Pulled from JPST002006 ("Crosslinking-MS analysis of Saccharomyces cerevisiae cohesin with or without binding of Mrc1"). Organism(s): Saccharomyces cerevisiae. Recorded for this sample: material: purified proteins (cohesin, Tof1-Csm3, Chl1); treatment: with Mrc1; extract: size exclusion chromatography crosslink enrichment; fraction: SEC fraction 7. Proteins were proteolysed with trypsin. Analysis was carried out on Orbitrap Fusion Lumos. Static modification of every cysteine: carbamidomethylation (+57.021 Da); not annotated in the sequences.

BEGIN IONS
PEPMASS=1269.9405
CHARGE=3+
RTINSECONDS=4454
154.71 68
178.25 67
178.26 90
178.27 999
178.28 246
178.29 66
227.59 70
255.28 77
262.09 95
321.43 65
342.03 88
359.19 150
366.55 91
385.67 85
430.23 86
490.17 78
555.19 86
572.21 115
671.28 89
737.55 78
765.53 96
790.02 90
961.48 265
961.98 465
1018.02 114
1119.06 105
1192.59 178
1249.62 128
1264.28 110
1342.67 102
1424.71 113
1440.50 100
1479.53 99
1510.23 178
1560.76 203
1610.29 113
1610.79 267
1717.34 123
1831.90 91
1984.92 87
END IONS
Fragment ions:
359.19	y3+ +PDK
430.23	y4+ +A
961.48	y18++
1018.02	y19++ +I
1342.67	y26++
1510.23	y29++ +GDY
1560.76	y30++ +T
1610.29	y31++ +V
262.09	b2+ +M(ox)N
490.17	b5+ +NGG
572.21	b6-NH3+
671.28	b7-NH3+
961.98	y18++ isotope
1610.79	y31++ isotope
Shortlist:
1) M(ox)NNGGVVTGDYTSLFGGSIPSIESIRATESSSFAPDK - 90%
PTMs: oxidation on M1; Calculated mass: 3806.7945 Da; Backbone bonds with an ion: 10 of 36; Source protein: Topoisomerase 1-associated factor 1 (TOF1, P53840); Location: 1103-1139; Precursor neutral mass: 3806.800 Da; Order not shown by the fragments: M1-N2, N3-G5, G9-Y11, T12-S18, P20-F33, P35-K37